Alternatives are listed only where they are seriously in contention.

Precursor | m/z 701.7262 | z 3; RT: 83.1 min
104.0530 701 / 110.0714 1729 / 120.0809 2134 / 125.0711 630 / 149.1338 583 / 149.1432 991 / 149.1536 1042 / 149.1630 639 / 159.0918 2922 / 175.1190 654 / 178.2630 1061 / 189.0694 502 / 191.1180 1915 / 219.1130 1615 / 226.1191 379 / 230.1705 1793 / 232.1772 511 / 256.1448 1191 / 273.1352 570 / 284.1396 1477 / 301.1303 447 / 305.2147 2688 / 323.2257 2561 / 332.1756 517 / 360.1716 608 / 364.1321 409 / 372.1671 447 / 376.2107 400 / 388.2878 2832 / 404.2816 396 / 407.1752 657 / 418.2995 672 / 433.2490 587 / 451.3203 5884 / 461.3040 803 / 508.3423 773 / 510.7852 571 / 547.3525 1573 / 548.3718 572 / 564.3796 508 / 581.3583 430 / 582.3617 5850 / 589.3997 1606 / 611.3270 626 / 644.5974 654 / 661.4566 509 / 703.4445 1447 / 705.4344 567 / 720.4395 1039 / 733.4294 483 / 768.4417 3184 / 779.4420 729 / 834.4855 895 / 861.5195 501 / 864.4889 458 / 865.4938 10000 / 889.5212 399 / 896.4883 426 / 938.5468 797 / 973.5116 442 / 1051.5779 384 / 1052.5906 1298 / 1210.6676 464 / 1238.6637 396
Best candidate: AFMGVK(+304.21)NWPWMK(+304.21) (confidence 99%)
Modifications: a TMTpro tag on K6 and a TMTpro tag on K12; Elemental formula: C88[13C]14H153N19[15N]4O20S2
Annotation:
451.3203: y1
582.3617: y2
768.4417: y3
865.4938: y4
433.2490: y4++
1051.5779: y5
219.1130: b2
407.1752: b4
938.5468: b6
1052.5906: b7
1238.6637: b8
376.2107: y3-NH3++
611.3270: b8-NH3++
191.1180: a2
1210.6676: a8
189.0694: internal MG
256.1448: internal WP-CO
273.1352: internal NW-CO
284.1396: internal WP
301.1303: internal NW
547.3525: internal K(+304.21)N
589.3997: internal GVK(+304.21)
703.4445: internal GVK(+304.21)N
720.4395: internal MGVK(+304.21)
733.4294: internal K(+304.21)NW
104.0530: imm M
120.0809: imm F
159.0918: imm W
305.2147: whole tag

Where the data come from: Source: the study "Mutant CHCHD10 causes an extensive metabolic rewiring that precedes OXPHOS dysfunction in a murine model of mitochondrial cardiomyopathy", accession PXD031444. The biological source of the sample is Mus musculus. Recorded for this sample: material: heart. Enzyme used for proteolysis: trypsin. Instrument = Orbitrap Fusion Lumos; fragmentation = HCD.